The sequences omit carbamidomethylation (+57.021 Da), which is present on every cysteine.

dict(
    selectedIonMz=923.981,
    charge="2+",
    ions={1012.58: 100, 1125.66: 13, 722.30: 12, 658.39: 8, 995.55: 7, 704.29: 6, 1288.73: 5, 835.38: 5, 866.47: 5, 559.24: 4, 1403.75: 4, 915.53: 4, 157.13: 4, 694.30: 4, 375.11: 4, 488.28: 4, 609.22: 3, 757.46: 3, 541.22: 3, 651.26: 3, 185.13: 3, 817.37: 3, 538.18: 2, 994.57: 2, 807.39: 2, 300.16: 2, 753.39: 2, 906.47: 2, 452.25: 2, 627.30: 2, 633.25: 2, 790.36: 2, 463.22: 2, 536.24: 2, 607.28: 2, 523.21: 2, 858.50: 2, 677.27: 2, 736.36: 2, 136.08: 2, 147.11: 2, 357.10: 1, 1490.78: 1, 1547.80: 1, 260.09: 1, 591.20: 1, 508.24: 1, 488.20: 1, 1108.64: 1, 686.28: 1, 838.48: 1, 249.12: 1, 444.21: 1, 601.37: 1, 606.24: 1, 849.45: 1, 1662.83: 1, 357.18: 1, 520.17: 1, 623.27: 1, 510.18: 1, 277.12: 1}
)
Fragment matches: 136.08 Y immonium, 147.11 y1, 157.13 a2, 185.13 b2, 260.09 int(DGS), 300.16 b3, 357.18 b4, 375.11 int(DGSD), 444.21 b5, 488.28 y4, 541.22 b6-H2O, 559.24 b6, 601.37 y5, 658.39 y6, 694.30 a7, 704.29 b7-H2O, 722.30 b7, 757.46 y7, 807.39 a8, 817.37 b8-H2O, 835.38 b8, 858.50 y8, 915.53 y9, 994.57 y10-H2O, 995.55 y10-NH3, 1012.58 y10, 1108.64 y11-NH3, 1125.66 y11, 1288.73 y12, 1403.75 y13, 1490.78 y14, 1547.80 y15, 1662.83 y16
Peptide: ALDGSDYLPGTVGLNNIK
Certainty: 0.99
Alternatives: n/a
Chemical formula: C81H131N21O28
Monoisotopic mass: 1845.9472 Da
Matched intensity: 81%
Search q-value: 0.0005
Precursor neutral mass: 1845.947 Da

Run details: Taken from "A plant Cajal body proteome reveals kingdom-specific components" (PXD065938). The biological material was derived from Nicotiana benthamiana. Recorded for this sample: material: leaf nuclear fractions and isolated Cajal bodies; extract: fluorescence-activated sorted nuclei and particles, crosslink reversed; method: label-free, Orbitrap Exploris 480, top20 HCD; pooled peak list. Cleaved with trypsin. Processing: isotope clusters collapsed and converted to charge 1; other peaks left as measured.